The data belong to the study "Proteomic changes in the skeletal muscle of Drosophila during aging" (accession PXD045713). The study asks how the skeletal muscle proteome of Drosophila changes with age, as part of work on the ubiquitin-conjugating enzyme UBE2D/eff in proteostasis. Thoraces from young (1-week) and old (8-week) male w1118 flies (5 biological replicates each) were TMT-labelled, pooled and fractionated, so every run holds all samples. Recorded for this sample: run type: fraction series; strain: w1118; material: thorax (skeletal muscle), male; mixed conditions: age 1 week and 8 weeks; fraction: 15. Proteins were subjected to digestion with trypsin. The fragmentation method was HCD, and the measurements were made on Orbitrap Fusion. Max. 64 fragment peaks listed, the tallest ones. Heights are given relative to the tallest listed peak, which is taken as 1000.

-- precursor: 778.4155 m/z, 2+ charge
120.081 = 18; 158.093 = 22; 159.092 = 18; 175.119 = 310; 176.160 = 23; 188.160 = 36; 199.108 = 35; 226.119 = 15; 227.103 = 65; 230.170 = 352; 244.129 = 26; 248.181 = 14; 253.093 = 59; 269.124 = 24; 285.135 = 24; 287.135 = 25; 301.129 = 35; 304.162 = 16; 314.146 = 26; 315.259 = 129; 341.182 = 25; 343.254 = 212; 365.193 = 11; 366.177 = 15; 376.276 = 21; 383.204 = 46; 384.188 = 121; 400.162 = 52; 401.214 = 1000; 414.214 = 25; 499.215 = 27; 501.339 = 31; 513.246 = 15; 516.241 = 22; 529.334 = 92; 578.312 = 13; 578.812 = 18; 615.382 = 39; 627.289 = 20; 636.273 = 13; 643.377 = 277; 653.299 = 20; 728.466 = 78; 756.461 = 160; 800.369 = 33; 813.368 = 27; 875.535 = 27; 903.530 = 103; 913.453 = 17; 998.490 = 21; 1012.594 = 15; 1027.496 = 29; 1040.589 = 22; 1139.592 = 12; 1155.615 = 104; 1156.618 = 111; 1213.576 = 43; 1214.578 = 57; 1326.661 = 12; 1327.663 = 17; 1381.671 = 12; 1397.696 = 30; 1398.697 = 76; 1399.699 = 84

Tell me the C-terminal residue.
R (arginine).

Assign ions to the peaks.
401.214 y3; 230.170 whole tag; 175.119 y1; 643.377 b3; 343.254 b1; 756.461 b4; 315.259 a1; 384.188 y3-NH3; 1156.618 b7 13C; 1155.615 b7; 903.530 b5; 529.334 b2; 728.466 a4; 227.103 int(PE); 253.093 int(HD); 1214.578 y9 13C; 400.162 int(FHD); 383.204 y3-H2O; 1213.576 y9; 615.382 a3; 301.129 int(WN); 199.108 int(PE-CO); 800.369 y6; 501.339 a2; 1027.496 y8; 499.215 y4-NH3; 875.535 a5; 287.135 y2-NH3; 414.214 int(WNI); 285.135 int(FH); 516.241 y4; 1040.589 b6; 158.093 y1-NH3; 653.299 y5; 159.092 Imm-W; 120.081 Imm-F; 578.812 b7++ 13C; 913.453 y7; 304.162 y2; 513.246 int(IFHD); 1012.594 a6; 578.312 b7++; 636.273 y5-NH3

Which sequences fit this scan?
(+229.16)-LWNIFHDPER (secure, 99%)

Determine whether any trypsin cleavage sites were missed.
Count: 0.